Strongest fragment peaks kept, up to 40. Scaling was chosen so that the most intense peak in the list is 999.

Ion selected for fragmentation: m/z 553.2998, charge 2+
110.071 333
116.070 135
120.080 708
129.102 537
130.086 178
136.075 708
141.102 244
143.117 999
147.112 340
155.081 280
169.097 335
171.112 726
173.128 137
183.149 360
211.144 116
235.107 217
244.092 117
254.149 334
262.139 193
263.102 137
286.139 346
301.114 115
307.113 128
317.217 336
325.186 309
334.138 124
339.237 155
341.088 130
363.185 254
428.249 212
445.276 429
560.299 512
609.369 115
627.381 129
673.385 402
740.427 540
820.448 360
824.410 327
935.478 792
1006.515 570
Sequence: VADFIDQGLK
How sure: very strong, 99%
Mods: none | Precursor error: +3.2 ppm | Intensity explained: 61% | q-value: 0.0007 | Observed mass: 1104.585 Da | Order not fixed by the main ion series: G8-L9
Explained peaks: 120.080 is immonium F | 129.102 is y1-H2O | 130.086 is y1-NH3 | 143.117 is a2 | 147.112 is y1 | 171.112 is b2 | 235.107 is internal DF-CO | 244.092 is internal DQ | 263.102 is internal DF | 286.139 is b3 | 301.114 is internal DQG | 317.217 is y3 | 334.138 is internal ADF | 428.249 is y4-NH3 | 445.276 is y4 | 560.299 is y5 | 673.385 is y6 | 820.448 is y7 | 935.478 is y8 | 1006.515 is y9

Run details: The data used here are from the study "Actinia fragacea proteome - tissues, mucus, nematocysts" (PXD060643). The sample was sourced from Actinia fragacea. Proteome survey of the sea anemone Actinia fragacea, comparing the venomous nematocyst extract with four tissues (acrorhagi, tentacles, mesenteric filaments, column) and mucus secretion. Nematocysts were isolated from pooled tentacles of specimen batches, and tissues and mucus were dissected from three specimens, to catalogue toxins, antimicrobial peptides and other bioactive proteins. The sample: extract: SDT buffer protein extract, trypsin digest. Enzyme: trypsin. Data acquired on Q Exactive HF.